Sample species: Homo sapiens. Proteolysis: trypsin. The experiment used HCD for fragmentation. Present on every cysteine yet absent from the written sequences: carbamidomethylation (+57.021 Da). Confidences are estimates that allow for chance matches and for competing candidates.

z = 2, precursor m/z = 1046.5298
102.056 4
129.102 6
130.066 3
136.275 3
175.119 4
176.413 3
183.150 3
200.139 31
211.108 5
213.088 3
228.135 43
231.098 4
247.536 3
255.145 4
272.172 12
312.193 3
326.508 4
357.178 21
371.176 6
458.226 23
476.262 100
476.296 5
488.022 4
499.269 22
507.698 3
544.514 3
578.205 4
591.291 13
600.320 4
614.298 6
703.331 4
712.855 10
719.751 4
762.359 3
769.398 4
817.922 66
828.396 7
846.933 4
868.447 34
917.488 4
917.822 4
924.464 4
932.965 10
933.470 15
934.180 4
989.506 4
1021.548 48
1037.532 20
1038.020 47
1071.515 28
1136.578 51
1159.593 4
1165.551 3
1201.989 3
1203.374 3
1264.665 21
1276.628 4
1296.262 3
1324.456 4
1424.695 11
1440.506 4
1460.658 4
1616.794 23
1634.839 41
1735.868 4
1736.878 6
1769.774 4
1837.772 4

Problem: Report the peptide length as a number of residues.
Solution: 18 amino acid residues.

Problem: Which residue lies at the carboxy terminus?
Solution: The residue is arginine (R).

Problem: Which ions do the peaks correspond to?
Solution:
* 175.119 = y1
* 272.172 = y2
* 476.262 = y4
* 591.291 = y5
* 1021.548 = y9
* 1136.578 = y10
* 1264.665 = y11
* 1424.695 = y12
* 712.855 = y12^2+
* 769.398 = y13^2+
* 1634.839 = y14
* 817.922 = y14^2+
* 868.447 = y15^2+
* 932.965 = y16^2+
* 989.506 = y17^2+
* 228.135 = b2
* 357.178 = b3
* 458.226 = b4
* 828.396 = b7
* 1071.515 = b9
* 1616.794 = b14
* 255.145 = y2-NH3
* 211.108 = b2-NH3
* 200.139 = a2
* 1037.532 = p-H2O^2+
* 1038.020 = p-NH3^2+
* 213.088 = int ET-H2O
* 231.098 = int ET
* 312.193 = int TPL
* 371.176 = int PLC
* 499.269 = int PLCK
* 614.298 = int PLCKN(deam)
* 102.056 = E immonium
* 933.470 = y16^2+ 13C

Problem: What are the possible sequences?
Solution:
* NLETPLCKN(deam)GFLLDGFPR	99%

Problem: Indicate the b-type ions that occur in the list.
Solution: b2, b3, b4, b7, b9 and b14.

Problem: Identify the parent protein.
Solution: Adenylate kinase 2, mitochondrial (AK2, P54819), residues 86 to 103.